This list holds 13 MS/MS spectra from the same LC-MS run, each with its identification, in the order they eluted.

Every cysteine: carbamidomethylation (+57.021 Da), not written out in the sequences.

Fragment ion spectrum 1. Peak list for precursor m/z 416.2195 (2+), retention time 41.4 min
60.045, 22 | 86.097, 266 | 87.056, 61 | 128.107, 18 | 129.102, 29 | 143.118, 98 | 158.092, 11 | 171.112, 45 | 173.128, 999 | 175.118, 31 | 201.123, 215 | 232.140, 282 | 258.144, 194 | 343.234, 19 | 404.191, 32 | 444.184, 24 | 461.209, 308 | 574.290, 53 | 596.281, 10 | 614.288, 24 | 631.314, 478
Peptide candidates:
  SLGLGGDGR (prob. 99%)
PTMs: none
Precursor error: -0.2 ppm
Protein match: phosphoglucomutase (alpha-D-glucose-1,6-bisphosphate-dependent) (CHLRE_06g278210v5, A8J8Z1)
Residues: 97-105
Order taken from the database: S1-L2, G6-D7
Peaks accounted for:
175.118 → y1
232.140 → y2
404.191 → y4
461.209 → y5
574.290 → y6
631.314 → y7
201.123 → b2
258.144 → b3
158.092 → y1-NH3
444.184 → y5-NH3
614.288 → y7-NH3
60.045 → a1
173.128 → a2
143.118 → int. LG-CO
171.112 → int. LG
86.097 → L/I immonium

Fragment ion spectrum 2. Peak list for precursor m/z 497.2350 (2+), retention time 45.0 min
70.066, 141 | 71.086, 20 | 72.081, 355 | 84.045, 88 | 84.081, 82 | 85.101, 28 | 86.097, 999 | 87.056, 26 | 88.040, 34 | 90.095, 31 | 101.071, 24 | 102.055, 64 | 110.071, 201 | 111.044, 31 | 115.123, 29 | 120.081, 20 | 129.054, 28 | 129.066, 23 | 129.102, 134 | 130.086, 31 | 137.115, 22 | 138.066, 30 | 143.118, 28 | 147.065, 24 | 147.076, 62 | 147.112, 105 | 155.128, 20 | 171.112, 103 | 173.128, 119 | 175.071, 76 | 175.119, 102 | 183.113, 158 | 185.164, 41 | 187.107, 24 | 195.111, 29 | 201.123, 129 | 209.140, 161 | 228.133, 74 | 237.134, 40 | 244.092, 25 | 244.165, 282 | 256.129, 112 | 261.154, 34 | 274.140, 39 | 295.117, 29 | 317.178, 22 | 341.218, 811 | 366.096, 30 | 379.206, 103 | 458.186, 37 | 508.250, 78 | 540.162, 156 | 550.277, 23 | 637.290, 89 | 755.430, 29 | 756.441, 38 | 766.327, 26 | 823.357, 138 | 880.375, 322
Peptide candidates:
  LGGEEEGFR (prob. 99%)
PTMs: none
Precursor error: -0.9 ppm
Order taken from the database: G7-F8
Peaks accounted for:
175.119 → y1
379.206 → y3
508.250 → y4
637.290 → y5
766.327 → y6
823.357 → y7
880.375 → y8
171.112 → b2
228.133 → b3
143.118 → a2
244.092 → int. GGE
84.045 → E-H2O immonium
86.097 → L/I immonium
102.055 → E immonium
120.081 → F immonium

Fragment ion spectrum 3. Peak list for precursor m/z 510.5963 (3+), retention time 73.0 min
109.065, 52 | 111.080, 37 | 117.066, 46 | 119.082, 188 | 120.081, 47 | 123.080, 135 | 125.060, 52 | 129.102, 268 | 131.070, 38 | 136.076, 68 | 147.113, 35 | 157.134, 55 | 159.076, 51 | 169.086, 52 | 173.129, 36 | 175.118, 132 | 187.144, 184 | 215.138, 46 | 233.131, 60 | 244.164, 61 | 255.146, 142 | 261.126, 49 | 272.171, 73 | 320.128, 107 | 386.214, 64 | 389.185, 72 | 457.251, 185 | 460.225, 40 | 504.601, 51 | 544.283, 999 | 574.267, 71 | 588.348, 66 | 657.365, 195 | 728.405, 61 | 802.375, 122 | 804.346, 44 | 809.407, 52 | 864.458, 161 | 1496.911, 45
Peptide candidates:
  M[Oxidation]LQAGGLDAISANPR (prob. 99%)
PTMs: oxidation on M1
Precursor error: +0.2 ppm
Protein match: Carbohydrate kinase PfkB domain-containing protein (CHLRE_13g561850v5, A0A2K3CZ34)
Residues: 334-348
Order taken from the database: M1-L2, L7-D8
Peaks accounted for:
175.118 → y1
272.171 → y2
386.214 → y3
457.251 → y4
544.283 → y5
657.365 → y6
728.405 → y7
261.126 → b2
389.185 → b3
460.225 → b4
574.267 → b6
802.375 → b8
255.146 → y2-NH3
233.131 → a2
159.076 → int. SA

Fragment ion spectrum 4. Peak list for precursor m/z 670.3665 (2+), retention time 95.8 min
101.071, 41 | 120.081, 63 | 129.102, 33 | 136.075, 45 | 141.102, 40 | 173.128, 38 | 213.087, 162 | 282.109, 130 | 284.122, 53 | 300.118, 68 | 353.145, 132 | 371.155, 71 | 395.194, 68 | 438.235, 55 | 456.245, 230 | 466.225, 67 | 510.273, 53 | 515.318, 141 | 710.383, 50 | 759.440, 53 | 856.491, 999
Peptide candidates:
  APDSLPPFPASIK (prob. 90%)
PTMs: none
Precursor error: +0.1 ppm
Order taken from the database: A1-D3, P7-F8, P9-K13
Peaks accounted for:
515.318 → y5
759.440 → y7
856.491 → y8
284.122 → b3
371.155 → b4
129.102 → y1-H2O
353.145 → b4-H2O
466.225 → b5-H2O
141.102 → a2
213.087 → int. PD
282.109 → int. PDS-H2O
300.118 → int. PDS
510.273 → int. PPFPA
120.081 → F immonium

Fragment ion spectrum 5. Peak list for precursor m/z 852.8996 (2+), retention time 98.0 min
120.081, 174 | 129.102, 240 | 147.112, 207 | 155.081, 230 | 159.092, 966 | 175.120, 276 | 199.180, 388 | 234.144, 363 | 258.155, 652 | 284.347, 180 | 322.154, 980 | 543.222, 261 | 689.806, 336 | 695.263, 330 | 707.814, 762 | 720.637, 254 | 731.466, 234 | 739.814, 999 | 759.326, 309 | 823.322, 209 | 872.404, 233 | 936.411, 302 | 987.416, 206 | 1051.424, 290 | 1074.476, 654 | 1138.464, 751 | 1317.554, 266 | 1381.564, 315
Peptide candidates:
  LLPGWSDLQEEDM[Oxidation]R (prob. 99%)
PTMs: oxidation on M13
Precursor error: +1.3 ppm
Protein match: ethanolamine kinase (CHLRE_06g291600v5, A0A2K3DQF6)
Residues: 34-47
Order taken from the database: G4-W5, E10-D12
Peaks accounted for:
175.120 → y1
322.154 → y2
695.263 → y5
823.322 → y6
936.411 → y7
1051.424 → y8
1138.464 → y9
1381.564 → y11
739.814 → y12^2+
258.155 → y2-CH4SO
759.326 → y6-CH4SO
872.404 → y7-CH4SO
707.814 → y12-CH4SO^2+
199.180 → a2
155.081 → int. PG
543.222 → int. PGWSD
159.092 → W immonium

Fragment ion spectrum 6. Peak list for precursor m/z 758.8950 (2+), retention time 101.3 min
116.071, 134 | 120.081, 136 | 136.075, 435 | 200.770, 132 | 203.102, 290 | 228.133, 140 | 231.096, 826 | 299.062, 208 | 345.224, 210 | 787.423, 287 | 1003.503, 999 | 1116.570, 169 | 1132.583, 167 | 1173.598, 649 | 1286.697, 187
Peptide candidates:
  TELGLTDAELEGLR (prob. 90%)
PTMs: none
Precursor error: -1.7 ppm
Protein match: Uncharacterized protein (CHLRE_08g377150v5, A0A2K3DHT0)
Residues: 439-452
Order taken from the database: T1-E2, T6-D7, A8-E11, G12-R14
Peaks accounted for:
345.224 → y3
787.423 → y7
1003.503 → y9
1116.570 → y10
1173.598 → y11
1286.697 → y12
231.096 → b2
203.102 → a2

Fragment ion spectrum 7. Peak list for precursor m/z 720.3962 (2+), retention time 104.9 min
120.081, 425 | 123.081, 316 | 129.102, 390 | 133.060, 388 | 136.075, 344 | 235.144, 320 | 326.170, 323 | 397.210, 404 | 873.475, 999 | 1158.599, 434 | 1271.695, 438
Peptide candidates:
  APLDAVTQVIEQR (prob. 90%)
PTMs: none
Precursor error: -0.1 ppm
Protein match: RNA polymerase III subunit C25 (CHLRE_12g538400v5, A8IVC2)
Residues: 21-33
Order taken from the database: A1-P2, A5-V6, T7-R13
Peaks accounted for:
873.475 → y7
1158.599 → y10
1271.695 → y11
397.210 → b4
326.170 → int. PLD

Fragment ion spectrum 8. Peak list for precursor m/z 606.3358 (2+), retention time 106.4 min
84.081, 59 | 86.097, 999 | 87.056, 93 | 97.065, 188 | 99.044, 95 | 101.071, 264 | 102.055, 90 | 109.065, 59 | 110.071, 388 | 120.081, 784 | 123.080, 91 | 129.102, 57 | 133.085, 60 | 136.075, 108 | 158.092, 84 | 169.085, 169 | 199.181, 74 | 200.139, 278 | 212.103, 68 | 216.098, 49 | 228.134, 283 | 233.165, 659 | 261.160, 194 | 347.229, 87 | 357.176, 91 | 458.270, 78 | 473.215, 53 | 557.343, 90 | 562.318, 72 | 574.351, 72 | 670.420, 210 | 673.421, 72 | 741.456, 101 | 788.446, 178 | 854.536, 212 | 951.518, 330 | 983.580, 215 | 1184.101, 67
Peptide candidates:
  FLYDVNISIK (prob. 99%)
PTMs: none
Precursor error: -2.2 ppm
Protein match: Formate--tetrahydrofolate ligase (CHLRE_13g566000v5, A0A2K3CZE0)
Residues: 516-525
Order taken from the database: F1-L2, N6-I7, S8-K10
Peaks accounted for:
347.229 → y3
574.351 → y5
673.421 → y6
788.446 → y7
951.518 → y8
261.160 → b2
129.102 → y1-H2O
233.165 → a2
200.139 → int. NI-CO
228.134 → int. NI
84.081 → K-NH3 immonium
86.097 → L/I immonium
87.056 → N immonium
120.081 → F immonium
136.075 → Y immonium

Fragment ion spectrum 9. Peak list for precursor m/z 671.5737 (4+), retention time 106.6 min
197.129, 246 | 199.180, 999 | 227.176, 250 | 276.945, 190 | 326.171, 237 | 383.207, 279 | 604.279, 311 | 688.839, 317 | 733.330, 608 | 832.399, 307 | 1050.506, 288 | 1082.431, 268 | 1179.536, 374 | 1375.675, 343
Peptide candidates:
  LLAGHFPEGEDAAPVEFAVEYEHR (prob. 90%)
PTMs: none
Precursor error: -2.1 ppm
Protein match: THUMP domain-containing protein (CHLRE_14g629550v5, A0A2K3CYK3)
Residues: 255-278
Order taken from the database: A3-A13, P14-V15, F17-A18, Y21-R24
Peaks accounted for:
604.279 → y4
733.330 → y5
832.399 → y6
1050.506 → y8
1179.536 → y9
1375.675 → y11
227.176 → b2
199.180 → a2
197.129 → int. PV
326.171 → int. PVE

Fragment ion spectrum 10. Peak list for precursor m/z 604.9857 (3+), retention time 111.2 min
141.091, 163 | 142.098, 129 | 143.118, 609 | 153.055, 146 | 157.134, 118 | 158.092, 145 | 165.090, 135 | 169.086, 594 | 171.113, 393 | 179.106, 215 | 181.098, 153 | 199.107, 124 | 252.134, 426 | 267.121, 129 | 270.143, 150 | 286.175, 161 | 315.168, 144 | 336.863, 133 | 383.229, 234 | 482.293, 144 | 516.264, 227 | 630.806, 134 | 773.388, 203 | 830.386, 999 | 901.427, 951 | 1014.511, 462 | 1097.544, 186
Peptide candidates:
  GLPTALVM[Oxidation]LAGEQHGFR (prob. 90%)
PTMs: oxidation on M8
Precursor error: +0.0 ppm
Protein match: Peptidase S9 prolyl oligopeptidase catalytic domain-containing protein (CHLRE_10g423300v5, A0A2K3D9C0)
Residues: 724-740
Order taken from the database: G1-L2, T4-L6, V7-M8, G11-Q13, H14-R17
Peaks accounted for:
516.264 → y4
830.386 → y7
901.427 → y8
1014.511 → y9
630.806 → y11^2+
773.388 → y14^2+
171.113 → b2
158.092 → y1-NH3
1097.544 → y10-CH4SO
143.118 → a2
181.098 → int. PT-H2O
199.107 → int. PT
252.134 → int. PTA-H2O
270.143 → int. PTA
286.175 → int. TAL
383.229 → int. LPTA
482.293 → int. PTALV

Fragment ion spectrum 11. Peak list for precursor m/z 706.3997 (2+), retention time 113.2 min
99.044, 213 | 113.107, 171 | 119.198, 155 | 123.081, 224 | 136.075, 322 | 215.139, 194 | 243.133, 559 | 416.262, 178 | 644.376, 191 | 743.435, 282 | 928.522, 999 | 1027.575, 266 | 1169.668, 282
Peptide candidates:
  LEAAVNAVLDAGLR (prob. 90%)
PTMs: none
Precursor error: +1.3 ppm
Protein match: 3-isopropylmalate dehydrogenase (CHLRE_07g325400v5, A8I7N8)
Residues: 359-372
Order taken from the database: L1-E2, N6-A7, L9-D10, A11-R14
Peaks accounted for:
416.262 → y4
644.376 → y6
743.435 → y7
928.522 → y9
1027.575 → y10
1169.668 → y12
243.133 → b2
215.139 → a2

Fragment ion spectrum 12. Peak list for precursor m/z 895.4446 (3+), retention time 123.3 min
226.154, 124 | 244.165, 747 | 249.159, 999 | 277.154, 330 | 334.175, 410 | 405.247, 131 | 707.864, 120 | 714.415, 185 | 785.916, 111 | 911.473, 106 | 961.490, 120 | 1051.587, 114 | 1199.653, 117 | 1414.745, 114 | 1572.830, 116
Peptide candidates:
  YIGVSNETSYGVSEFSHLAASAGLPK (prob. 90%)
PTMs: none
Precursor error: -0.4 ppm
Protein match: NADP-dependent oxidoreductase domain-containing protein (CHLRE_10g461900v5, A0A2K3DBZ5)
Residues: 220-245
Order taken from the database: Y1-I2, V4-E7, T8-Y10, G11-V12, S13-F15, S16-L18, A19-L24, P25-K26
Peaks accounted for:
244.165 → y2
714.415 → y8
1051.587 → y11
1414.745 → y14
707.864 → y14^2+
785.916 → y16^2+
961.490 → y19^2+
277.154 → b2
334.175 → b3
226.154 → y2-H2O
405.247 → y9-H2O^2+
249.159 → a2

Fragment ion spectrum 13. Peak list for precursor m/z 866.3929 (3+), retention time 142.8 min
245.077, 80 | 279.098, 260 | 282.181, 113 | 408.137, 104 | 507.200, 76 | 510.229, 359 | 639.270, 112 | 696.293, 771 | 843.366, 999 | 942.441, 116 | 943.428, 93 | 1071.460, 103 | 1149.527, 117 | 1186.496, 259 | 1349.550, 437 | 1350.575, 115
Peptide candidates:
  VSLASYGDVEGAVYDEVFGEGYDR (prob. 90%)
PTMs: none
Precursor error: -1.4 ppm
Protein match: Uncharacterized protein (CHLRE_07g347150v5, A0A2K3DL15)
Residues: 108-131
Order taken from the database: V1-A12, G21-R24
Peaks accounted for:
510.229 → y4
639.270 → y5
696.293 → y6
843.366 → y7
942.441 → y8
1071.460 → y9
1186.496 → y10
1349.550 → y11
1149.527 → b12
282.181 → b3-H2O
245.077 → int. DE
279.098 → int. YD
408.137 → int. YDE

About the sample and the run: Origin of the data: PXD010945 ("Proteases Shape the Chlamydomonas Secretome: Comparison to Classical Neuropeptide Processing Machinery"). The sample material stems from Chlamydomonas reinhardtii. Recorded for this sample: material: soluble secretome of mating gametes; extract: SDS-PAGE gel slice, tryptic digest. Cleaved with trypsin. Instrument of acquisition: Orbitrap Fusion.